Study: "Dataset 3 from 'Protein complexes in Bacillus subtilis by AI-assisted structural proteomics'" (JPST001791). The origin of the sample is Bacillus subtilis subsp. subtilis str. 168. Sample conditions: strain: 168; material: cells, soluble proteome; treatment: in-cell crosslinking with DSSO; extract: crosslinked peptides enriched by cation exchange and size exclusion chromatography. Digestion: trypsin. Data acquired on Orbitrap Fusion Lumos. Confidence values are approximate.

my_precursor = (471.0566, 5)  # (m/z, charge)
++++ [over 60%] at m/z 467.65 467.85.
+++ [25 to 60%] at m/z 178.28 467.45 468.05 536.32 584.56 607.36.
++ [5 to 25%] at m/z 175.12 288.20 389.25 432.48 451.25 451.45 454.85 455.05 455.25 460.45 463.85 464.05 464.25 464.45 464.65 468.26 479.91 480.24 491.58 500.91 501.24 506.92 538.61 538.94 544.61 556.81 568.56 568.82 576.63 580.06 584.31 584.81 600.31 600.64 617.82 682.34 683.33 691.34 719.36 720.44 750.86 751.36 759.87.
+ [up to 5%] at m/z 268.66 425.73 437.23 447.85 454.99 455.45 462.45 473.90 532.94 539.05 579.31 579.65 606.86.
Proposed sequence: QAM[Oxidation]KPDTIHTLEHLLAFTIR
Posterior probability: 0.90
Calculated mass: 2350.2467 Da | Error: -0.1 ppm | Explained intensity: 55% | Cleavages seen: 9 of 19 | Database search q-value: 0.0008 | Neutral mass: 2350.247 Da
What each peak is: y1 (175.12); y4(2+) (268.66); y2 (288.20); y3 (389.25); precursor-18(5+) (467.45); precursor-17(5+) (467.65); precursor-17(5+) M+1 (467.85); precursor-17(5+) M+2 (468.05); precursor-17(5+) M+3 (468.26); b13(3+) (506.92); y4 (536.32); b14(3+) (544.61); y10(2+) (606.86); y5 (607.36); b11-18(2+) (617.82); b12-18(2+) (682.34); b12(2+) (691.34); y6 (720.44); b13-18(2+) (750.86); b13-17(2+) (751.36); b13(2+) (759.87)